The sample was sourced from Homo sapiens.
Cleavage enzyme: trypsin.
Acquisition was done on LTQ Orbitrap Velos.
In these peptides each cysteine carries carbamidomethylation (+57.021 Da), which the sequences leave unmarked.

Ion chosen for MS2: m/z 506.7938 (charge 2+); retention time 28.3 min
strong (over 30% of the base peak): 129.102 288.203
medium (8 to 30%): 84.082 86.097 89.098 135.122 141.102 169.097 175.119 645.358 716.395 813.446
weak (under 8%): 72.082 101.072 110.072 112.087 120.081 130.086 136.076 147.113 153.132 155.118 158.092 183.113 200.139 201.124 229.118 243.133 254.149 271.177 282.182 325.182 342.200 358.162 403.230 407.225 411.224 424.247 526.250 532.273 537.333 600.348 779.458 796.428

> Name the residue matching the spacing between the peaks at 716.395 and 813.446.
A gap of 97.051 fits proline (P), residue mass 97.053.

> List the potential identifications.
AKPALEDLR
Confidence: near certain

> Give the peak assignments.
K-NH3 immonium (84.08), L/I immonium (86.10), R-NH3 immonium (112.09), y1-NH3 (158.09), y1 (175.12), b2-NH3 (183.11), b2 (200.14), y2-NH3 (271.18), int(PAL) (282.18), y2 (288.20), int(LED) (358.16), y3 (403.23), y7 2+ (407.23), b8-NH3 2+ (411.22), int(PALED) (526.25), y4 (532.27), y5 (645.36), y6 (716.40), y7 (813.45)

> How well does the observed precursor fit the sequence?
The calculated m/z equals 506.7929; accordingly, the error equals +1.7 ppm.